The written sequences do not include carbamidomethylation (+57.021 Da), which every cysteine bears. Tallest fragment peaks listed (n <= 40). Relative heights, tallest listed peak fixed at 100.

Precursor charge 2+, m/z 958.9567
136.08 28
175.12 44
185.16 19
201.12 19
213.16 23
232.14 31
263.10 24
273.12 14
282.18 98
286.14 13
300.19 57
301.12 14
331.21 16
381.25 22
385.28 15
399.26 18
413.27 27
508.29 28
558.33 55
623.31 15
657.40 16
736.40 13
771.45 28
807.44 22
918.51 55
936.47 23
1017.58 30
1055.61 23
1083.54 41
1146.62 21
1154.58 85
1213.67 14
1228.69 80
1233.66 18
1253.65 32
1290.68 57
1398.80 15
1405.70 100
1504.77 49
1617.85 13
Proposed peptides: {"FN(deam)ESGQVAFEALDSVFR": 0.98}
Modified residues: deamidation on N2 | Elemental formula: C86H125N21O29 | Error: +1.9 ppm | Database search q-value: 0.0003 | Measured neutral mass: 1915.899 Da | Residues whose order the peaks leave open: F1-N2, E3-Q6, S14-F16
What each peak is: 175.12 (y1), 508.29 (y4), 623.31 (y5), 736.40 (y6), 807.44 (y7), 936.47 (y8), 1083.54 (y9), 1154.58 (y10), 1253.65 (y11), 263.10 (b2), 273.12 (internal-SGQ)

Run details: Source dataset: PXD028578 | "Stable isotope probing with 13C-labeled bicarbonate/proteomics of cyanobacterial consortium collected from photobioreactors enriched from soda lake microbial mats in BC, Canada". Sample conditions: organism: cyanobacterial consortium (Candidatus Phormidium alkaliphilum with heterotrophic bacteria); material: cell pellet; treatment: 13C-bicarbonate (2% 13C); setting: stirred photobioreactor, 16:8 h light:dark. Cleavage enzyme: trypsin. Instrument = Q Exactive; fragmentation = HCD.